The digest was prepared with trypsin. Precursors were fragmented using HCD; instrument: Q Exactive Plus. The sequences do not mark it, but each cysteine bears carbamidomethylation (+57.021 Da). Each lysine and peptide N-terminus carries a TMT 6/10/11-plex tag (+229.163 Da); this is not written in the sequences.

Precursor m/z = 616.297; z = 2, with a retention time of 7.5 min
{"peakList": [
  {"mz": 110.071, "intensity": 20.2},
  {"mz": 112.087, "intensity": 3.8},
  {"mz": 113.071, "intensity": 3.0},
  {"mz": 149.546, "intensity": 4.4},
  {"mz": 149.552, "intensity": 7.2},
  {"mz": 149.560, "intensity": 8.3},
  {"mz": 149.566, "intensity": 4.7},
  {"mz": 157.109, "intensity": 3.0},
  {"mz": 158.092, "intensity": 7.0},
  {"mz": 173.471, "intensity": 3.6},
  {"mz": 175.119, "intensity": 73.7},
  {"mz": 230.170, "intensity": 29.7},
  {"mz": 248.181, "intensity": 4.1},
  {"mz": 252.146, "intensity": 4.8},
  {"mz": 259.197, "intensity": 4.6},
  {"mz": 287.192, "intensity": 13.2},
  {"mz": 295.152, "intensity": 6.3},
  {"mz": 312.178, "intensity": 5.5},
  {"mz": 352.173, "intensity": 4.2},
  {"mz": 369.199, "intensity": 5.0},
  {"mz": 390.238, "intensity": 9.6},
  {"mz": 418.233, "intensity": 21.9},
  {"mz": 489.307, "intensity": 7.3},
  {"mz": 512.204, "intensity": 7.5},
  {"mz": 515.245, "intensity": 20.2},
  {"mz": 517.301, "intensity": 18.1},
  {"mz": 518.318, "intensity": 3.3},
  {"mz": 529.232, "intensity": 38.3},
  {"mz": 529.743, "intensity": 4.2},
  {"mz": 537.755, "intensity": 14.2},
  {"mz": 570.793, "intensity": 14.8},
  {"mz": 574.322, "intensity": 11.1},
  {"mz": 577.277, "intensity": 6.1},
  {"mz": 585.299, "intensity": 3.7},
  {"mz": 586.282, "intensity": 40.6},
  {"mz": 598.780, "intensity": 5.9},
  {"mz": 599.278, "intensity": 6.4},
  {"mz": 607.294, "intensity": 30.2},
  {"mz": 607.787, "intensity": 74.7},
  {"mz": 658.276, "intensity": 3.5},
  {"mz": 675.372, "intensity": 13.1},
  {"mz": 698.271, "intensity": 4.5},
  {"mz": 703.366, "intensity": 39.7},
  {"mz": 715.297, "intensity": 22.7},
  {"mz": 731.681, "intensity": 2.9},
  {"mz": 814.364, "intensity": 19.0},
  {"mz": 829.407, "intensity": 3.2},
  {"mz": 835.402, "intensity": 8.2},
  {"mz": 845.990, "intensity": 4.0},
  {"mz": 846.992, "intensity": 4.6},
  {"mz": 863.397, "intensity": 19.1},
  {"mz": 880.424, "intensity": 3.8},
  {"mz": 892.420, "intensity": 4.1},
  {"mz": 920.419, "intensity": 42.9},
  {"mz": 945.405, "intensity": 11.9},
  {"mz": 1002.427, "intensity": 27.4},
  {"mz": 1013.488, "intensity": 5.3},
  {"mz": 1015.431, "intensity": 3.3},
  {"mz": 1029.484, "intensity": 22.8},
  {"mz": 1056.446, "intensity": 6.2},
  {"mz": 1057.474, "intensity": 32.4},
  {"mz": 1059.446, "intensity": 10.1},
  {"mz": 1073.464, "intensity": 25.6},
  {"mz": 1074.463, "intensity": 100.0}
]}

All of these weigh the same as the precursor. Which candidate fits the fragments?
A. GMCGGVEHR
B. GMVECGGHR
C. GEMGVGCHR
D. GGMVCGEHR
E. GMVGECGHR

E (GMVGECGHR). Matched b and y fragment ions: 9 for A, 13 for B, 8 for C, 9 for D and 16 for E.

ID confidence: 99%
Labelled peaks:
  175.119 y1 +R
  312.178 y2 +H
  369.199 y3 +G
  529.232 y4 +C
  658.276 y5 +E
  715.297 y6 +G
  814.364 y7 +V
  945.405 y8 +M
  287.192 b1 +G
  418.233 b2 +M
  517.301 b3 +V
  574.322 b4 +G
  703.366 b5 +E
  863.397 b6 +C
  920.419 b7 +G
  1057.474 b8 +H
  157.109 y1-H2O
  158.092 y1-NH3
  295.152 y2-NH3
  352.173 y3-NH3
  512.204 y4-NH3
  698.271 y6-NH3
  259.197 a1
  390.238 a2
  489.307 a3
  675.372 a5
  835.402 a6
  892.420 a7
  1029.484 a8
  607.294 prec-H2O 2+
  607.787 prec-NH3 2+
  110.071 imm. H
  112.087 imm. R-NH3
  230.170 cleaved tag